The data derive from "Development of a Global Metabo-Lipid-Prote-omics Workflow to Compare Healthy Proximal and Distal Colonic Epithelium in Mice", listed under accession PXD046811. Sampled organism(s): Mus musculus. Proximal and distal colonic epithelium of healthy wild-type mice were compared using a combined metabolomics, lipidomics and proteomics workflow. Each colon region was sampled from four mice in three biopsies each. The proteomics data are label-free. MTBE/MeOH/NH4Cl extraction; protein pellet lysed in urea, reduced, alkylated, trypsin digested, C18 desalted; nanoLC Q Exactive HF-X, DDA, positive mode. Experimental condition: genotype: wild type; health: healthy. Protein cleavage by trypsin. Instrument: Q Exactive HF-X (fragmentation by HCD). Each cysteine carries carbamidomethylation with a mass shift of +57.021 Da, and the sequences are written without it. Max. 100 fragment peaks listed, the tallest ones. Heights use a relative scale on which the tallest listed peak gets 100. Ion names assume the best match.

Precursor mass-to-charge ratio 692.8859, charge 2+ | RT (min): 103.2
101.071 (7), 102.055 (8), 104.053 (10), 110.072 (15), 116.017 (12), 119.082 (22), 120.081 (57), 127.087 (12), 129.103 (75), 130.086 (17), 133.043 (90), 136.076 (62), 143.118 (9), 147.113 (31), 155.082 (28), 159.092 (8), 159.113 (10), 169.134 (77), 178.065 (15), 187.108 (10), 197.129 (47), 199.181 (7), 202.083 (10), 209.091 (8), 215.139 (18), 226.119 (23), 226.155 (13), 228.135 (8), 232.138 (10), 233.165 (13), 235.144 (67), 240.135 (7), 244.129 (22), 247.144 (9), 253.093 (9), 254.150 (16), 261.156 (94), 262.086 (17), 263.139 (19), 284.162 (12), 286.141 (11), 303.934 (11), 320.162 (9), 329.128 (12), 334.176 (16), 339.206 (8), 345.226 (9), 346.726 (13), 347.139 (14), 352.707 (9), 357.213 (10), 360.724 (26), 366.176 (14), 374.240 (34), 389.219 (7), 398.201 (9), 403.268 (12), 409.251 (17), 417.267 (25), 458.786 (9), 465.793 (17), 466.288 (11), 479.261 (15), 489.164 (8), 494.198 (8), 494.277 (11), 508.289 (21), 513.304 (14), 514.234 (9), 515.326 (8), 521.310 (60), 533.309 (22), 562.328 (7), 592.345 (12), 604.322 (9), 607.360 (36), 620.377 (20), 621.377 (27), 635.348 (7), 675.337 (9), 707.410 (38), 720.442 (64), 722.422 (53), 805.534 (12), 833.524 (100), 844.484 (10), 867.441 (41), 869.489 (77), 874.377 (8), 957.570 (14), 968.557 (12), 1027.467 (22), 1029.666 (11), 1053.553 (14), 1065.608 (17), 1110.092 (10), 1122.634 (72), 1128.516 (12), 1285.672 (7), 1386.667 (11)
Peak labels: 232.138: y2 +GR | 345.226: y3 +L | 508.289: y4 +Y | 621.377: y5 +L | 722.422: y6 +T | 869.489: y7 +F | 968.557: y8 +V | 1065.608: y9 +P | 533.309: y9++ | 1122.634: y10 +G | 1285.672: y11 +Y | 263.139: b2 +VY | 320.162: b3 +G | 352.707: y6-H2O++ | 235.144: a2 | 254.150: int(GPV) | 334.176: int(YLG) | 120.081: immonium F | 136.076: immonium Y
Candidate: VYGPVFTLYLGR, 0.99
Elemental formula: C68H101N15O16 | Calculated mass: 1383.7551 Da | Mass error: +1.6 ppm | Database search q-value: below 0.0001 | Source protein: unspecific monooxygenase (Cyp2c65, Q148B1) | Protein's organism: Mus musculus | Precursor neutral mass: 1383.757 Da | Order not shown by the fragments: G11-R12